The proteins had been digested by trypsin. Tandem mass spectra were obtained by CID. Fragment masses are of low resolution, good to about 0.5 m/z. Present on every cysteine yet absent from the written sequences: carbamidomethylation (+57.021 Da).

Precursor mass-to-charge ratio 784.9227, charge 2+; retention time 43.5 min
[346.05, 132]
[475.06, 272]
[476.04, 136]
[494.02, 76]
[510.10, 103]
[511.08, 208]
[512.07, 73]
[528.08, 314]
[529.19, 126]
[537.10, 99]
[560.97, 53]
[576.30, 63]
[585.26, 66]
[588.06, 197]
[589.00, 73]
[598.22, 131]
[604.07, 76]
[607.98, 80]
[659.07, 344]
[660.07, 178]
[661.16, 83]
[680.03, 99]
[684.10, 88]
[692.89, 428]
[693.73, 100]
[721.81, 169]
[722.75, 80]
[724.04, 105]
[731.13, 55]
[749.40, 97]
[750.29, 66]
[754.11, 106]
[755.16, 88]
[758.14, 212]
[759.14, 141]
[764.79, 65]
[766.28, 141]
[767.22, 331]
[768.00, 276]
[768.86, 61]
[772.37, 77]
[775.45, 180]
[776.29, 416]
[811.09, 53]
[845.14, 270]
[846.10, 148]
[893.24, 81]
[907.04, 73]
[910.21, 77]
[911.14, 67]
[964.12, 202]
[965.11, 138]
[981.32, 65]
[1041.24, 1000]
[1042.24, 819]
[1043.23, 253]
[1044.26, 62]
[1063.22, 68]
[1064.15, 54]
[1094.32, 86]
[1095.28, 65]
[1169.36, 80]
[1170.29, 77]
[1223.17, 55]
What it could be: {"ALTNQPVSVAIEGGGR": "very high, 99%"}
Mods: none
Formula: C66H113N21O23
Calculated mass: 1567.8318 Da
Precursor mass error: -0.6 ppm
Bonds covered: 10 of 15
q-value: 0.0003
Measured neutral mass: 1567.831 Da
Ion assignments: {"y4": 346.05, "y5 +E": 475.06, "y6 +I": 588.06, "y7 +A": 659.07, "y8 +V": 758.14, "y9 +S": 845.14, "y11 +PV": 1041.24, "y12 +Q": 1169.36, "y12++": 585.26, "y14++ +TN": 692.89, "y15++ +L": 749.40, "b5": 528.08, "b7 +PV": 724.04, "b8 +S": 811.09, "b9 +V": 910.21, "b10 +A": 981.32, "b11 +I": 1094.32, "b5-H2O": 510.10, "b5-NH3": 511.08, "b6-NH3": 607.98, "b9-NH3": 893.24, "b5-NH3 13C": 512.07, "b5 13C": 529.19, "y6 13C": 589.00, "y7 13C": 660.07, "y9 13C": 846.10, "y11 13C": 1042.24, "b11 13C": 1095.28}